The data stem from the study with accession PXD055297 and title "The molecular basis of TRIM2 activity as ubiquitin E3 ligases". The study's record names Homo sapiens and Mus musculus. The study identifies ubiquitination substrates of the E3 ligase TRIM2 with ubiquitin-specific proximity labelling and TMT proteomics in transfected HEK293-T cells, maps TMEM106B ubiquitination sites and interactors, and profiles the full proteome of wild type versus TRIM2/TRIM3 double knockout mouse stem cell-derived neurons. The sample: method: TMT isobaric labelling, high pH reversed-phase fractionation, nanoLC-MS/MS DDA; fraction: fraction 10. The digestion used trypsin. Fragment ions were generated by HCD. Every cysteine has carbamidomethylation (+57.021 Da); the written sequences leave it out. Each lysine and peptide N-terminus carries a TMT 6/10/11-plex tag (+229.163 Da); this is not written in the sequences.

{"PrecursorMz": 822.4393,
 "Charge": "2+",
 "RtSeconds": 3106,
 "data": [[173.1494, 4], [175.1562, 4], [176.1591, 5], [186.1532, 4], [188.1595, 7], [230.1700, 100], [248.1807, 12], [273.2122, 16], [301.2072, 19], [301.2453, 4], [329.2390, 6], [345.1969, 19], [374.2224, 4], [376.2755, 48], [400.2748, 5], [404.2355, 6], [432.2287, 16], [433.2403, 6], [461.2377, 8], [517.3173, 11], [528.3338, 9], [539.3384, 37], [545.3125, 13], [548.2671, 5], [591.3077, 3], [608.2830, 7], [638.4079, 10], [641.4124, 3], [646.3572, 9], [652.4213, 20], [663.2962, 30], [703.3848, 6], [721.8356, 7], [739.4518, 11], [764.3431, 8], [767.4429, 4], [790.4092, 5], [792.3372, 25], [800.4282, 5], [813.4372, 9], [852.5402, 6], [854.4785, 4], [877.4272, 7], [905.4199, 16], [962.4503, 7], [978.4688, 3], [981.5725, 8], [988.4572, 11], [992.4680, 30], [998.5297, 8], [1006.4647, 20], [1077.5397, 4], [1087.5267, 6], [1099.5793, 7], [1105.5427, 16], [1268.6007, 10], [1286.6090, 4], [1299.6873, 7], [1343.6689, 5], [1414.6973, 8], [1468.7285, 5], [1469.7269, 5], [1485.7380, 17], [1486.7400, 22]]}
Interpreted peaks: cleaved tag (230.17), a1 (273.21), b1 (301.21), y1 (376.28), a2 (433.24), b2 (461.24), y2 (539.34), b3 (548.27), y3 (638.41), b4 (663.30), y4 (739.45), a5 (764.34), b5 (792.34), precursor-18^2 (813.44), y5 (852.54), a6 (877.43), b6 (905.42), a7 (978.47), y6 (981.57), b7-18 (988.46), b7 (1006.46), a8 (1077.54), b8-18 (1087.53), b8 (1105.54), b9 (1268.60), y9 (1343.67)
Top candidate: ACSDELTVYK, 99%
PTMs: only the fixed ones | Chemical formula: C66[13C]8H120N14[15N]2O23S | Bonds covered: 9 of 9 | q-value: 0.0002 | Stretches of unproven order: none